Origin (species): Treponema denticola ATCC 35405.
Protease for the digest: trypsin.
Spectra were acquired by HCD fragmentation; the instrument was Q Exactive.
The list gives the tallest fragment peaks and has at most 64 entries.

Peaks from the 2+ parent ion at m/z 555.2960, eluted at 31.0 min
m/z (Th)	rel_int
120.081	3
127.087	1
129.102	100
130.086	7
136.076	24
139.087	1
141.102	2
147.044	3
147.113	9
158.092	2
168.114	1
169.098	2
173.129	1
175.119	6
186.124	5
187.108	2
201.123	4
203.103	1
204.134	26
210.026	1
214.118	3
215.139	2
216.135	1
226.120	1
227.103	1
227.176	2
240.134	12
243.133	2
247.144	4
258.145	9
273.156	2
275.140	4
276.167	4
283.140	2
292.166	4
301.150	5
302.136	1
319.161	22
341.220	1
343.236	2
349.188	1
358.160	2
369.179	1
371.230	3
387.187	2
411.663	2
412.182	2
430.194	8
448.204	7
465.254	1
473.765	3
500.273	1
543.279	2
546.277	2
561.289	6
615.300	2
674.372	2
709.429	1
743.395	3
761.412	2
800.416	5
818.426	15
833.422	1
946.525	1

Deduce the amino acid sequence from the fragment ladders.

The precursor appears at m/z 555.2960 with charge 2+; its neutral mass is 1108.577 Da.

y ions read from the C-terminal end; the starting point is water plus a proton (19.018):
y1 147.113: +128.095 = K
y2 204.134: +57.021 = G
y3 319.161: +115.027 = tentatively D
y4 448.204: +129.043 = E
y5 561.289: +113.085 = L/I
y6 674.372: +113.083 = L/I
y7 761.412: +87.040 = S
y8 818.426: +57.014 = G
y9 946.525: +128.099 = K
Final y -> MH+: 163.06 = Y

b series | from N-terminus | start H+ (1.007):
b2 292.166: +291.159 = possibly K + Y
b3 349.188: +57.022 = G

Putting the steps together: YKGSLLE[115.027]GK. This is not a full sequence. Each L may be isoleucine.

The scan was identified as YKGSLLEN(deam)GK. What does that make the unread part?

115.027: N(deam), 115.027 by calculation
The whole peptide comes to 1108.576 Da, against 1108.577 measured.

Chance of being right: 0.99
Peaks accounted for:
| m/z | ion |
|---|---|
| 147.113 | y1 |
| 204.134 | y2 |
| 319.161 | y3 |
| 448.204 | y4 |
| 561.289 | y5 |
| 674.372 | y6 |
| 761.412 | y7 |
| 818.426 | y8 |
| 946.525 | y9 |
| 473.765 | y9^2 |
| 292.166 | b2 |
| 349.188 | b3 |
| 129.102 | y1-H2O |
| 130.086 | y1-NH3 |
| 186.124 | y2-H2O |
| 187.108 | y2-NH3 |
| 301.150 | y3-H2O |
| 302.136 | y3-NH3 |
| 430.194 | y4-H2O |
| 543.279 | y5-H2O |
| 743.395 | y7-H2O |
| 800.416 | y8-H2O |
| 465.254 | y9-NH3^2 |
| 275.140 | b2-NH3 |
| 173.129 | int SL-CO |
| 201.123 | int SL |
| 215.139 | int LE-CO |
| 227.176 | int LL |
| 240.134 | int GSL-H2O |
| 243.133 | int LE |
| 258.145 | int GSL |
| 273.156 | int KGS |
| 358.160 | int LEN(deam) |
| 371.230 | int GSLL |
| 136.076 | immonium Y |